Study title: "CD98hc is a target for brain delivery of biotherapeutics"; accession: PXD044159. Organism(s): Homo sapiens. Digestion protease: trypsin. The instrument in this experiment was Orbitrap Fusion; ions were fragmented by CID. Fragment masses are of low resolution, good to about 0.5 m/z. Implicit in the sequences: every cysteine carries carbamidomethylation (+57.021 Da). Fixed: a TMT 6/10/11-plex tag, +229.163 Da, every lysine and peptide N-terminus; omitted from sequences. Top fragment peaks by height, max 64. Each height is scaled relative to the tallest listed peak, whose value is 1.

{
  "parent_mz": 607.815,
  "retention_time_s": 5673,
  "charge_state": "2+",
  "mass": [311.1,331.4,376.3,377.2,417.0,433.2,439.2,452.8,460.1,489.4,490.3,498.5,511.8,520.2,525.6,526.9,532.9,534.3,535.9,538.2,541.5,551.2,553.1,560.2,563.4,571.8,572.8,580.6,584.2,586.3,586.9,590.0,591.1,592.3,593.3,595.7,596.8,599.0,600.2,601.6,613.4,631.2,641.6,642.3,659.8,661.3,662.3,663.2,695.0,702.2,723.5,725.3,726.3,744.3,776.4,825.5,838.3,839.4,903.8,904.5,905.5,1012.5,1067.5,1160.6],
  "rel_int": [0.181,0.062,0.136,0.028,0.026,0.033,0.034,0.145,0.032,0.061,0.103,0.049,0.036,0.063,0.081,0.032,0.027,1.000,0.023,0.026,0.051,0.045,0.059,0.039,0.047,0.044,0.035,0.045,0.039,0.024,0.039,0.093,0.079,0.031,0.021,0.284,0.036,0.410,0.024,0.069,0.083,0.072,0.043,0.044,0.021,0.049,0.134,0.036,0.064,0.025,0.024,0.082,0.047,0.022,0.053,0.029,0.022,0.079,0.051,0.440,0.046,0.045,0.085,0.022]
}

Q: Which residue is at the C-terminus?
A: Glutamate (E)

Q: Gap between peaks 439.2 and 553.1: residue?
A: The separation is 113.9, consistent with asparagine (N) at residue mass 114.0.

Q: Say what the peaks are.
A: 311.1 [y2], 439.2 [y3], 490.3 [b2], 553.1 [y4], 599.0 [p-H2O++], 662.3 [b4], 663.2 [b4 iso1], 725.3 [y6], 726.3 [y6 iso1], 776.4 [b5], 838.3 [y7], 904.5 [b6], 905.5 [b6 iso1], 1067.5 [b7]

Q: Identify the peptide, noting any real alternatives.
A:
* FITANQYE [secure, 99%]

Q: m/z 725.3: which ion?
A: Assignment for m/z 725.3: y6, i.e. the last 6 residues (TANQYE), charge 1+.